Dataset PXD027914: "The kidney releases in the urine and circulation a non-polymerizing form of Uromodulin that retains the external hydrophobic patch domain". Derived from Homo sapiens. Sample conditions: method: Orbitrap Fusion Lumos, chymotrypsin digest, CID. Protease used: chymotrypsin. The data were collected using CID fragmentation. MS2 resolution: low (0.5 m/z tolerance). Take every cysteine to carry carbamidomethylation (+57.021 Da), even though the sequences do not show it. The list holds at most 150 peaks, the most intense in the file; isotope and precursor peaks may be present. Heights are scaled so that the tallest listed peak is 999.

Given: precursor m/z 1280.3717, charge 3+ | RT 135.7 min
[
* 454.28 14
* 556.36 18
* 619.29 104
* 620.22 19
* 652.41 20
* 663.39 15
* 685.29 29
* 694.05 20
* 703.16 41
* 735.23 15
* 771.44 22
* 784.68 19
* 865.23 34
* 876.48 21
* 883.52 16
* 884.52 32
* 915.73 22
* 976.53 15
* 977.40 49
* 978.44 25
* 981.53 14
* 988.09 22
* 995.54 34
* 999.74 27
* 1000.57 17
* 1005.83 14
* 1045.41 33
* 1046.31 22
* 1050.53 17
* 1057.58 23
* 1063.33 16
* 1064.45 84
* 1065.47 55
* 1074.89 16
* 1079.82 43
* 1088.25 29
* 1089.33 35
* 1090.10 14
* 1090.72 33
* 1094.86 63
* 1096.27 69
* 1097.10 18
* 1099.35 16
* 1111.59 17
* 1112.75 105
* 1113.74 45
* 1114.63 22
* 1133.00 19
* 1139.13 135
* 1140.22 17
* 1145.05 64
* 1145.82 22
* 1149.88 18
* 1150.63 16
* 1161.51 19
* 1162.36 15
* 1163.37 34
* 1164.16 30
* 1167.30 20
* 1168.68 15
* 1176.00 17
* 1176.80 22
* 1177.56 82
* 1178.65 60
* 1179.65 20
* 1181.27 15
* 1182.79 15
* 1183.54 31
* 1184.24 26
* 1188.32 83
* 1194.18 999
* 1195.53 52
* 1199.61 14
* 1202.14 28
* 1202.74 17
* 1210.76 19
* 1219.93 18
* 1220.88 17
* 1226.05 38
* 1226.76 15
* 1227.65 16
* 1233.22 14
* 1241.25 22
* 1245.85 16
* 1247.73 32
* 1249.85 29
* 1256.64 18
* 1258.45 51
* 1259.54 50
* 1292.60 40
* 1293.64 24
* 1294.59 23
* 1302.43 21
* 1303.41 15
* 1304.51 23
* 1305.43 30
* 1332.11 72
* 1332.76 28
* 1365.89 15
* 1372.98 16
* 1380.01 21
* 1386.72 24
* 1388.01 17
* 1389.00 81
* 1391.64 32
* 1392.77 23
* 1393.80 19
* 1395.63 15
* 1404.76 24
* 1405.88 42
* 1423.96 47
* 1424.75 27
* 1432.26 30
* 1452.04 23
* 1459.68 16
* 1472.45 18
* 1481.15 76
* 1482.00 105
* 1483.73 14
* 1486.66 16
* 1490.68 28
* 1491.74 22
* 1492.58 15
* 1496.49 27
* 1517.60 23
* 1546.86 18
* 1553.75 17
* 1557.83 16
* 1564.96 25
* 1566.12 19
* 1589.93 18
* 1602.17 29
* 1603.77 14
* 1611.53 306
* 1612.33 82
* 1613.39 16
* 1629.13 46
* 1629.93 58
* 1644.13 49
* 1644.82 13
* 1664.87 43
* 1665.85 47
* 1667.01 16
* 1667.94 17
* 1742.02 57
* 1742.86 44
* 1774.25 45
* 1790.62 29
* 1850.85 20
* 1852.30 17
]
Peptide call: IFPPKPKDVLTITLTPKVTCVVVDISKDDPEVQF - 0.90
Mods: only the fixed ones; Formula: C177H288N40O52S; Calculated monoisotopic mass: 3838.0842 Da; Error: +2.4 ppm; Stretches of unproven order: I1-T15, P16-V21, K27-D29, P30-F34
Peak annotations: y5 (619.29) | y5+i (620.22) | y8 (977.40) | y8+i (978.44) | y9 (1064.45) | y9+i (1065.47) | y19^2 (1088.25) | y10 (1177.56) | y10+i (1178.65) | y11 (1292.60) | y11+i (1293.64) | b12-NH3 (1332.76) | y12 (1391.64) | y12+i (1392.77) | y13 (1490.68) | y13+i (1491.74) | b15 (1664.87) | b15+i (1665.85)